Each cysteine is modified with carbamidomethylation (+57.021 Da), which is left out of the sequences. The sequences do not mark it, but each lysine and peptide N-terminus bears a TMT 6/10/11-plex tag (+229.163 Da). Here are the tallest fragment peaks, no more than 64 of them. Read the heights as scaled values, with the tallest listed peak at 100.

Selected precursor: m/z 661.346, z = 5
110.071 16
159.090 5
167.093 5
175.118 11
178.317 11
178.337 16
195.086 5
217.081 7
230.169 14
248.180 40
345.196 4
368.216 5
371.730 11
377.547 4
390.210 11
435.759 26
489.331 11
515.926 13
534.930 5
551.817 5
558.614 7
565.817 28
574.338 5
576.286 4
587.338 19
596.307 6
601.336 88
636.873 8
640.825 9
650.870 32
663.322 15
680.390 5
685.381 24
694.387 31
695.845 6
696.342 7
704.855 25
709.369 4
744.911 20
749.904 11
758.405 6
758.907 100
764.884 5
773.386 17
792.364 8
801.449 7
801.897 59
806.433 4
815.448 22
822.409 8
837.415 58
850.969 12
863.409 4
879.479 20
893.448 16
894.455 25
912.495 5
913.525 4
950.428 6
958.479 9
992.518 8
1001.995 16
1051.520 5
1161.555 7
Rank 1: KNNRQPYAVSELAGHQTSAESWGTGR
Assignment confidence: good, 90%
Elemental formula: C136[13C]8H226N42[15N]2O45 | From protein: Large ribosomal subunit protein uL4 (RPL4, P36578) | Position in protein: 46-71 | Order not fixed by the main ion series: K1-Y7, A8-T17, G23-G25
Fragment matches: 110.071: imm. H, 159.090: imm. W, 175.118: y1, 230.169: cleaved tag, 390.210: y4, 576.286: y5, 663.322: y6, 680.390: b7(2+), 792.364: y7, 863.409: y8, 950.428: y9

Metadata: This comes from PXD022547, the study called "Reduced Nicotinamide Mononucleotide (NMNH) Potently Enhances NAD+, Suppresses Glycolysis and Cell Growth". The sample was obtained from Homo sapiens. The sample: material: cultured cells. Peptides were generated by digestion with trypsin. Setup: Orbitrap Fusion Lumos, HCD.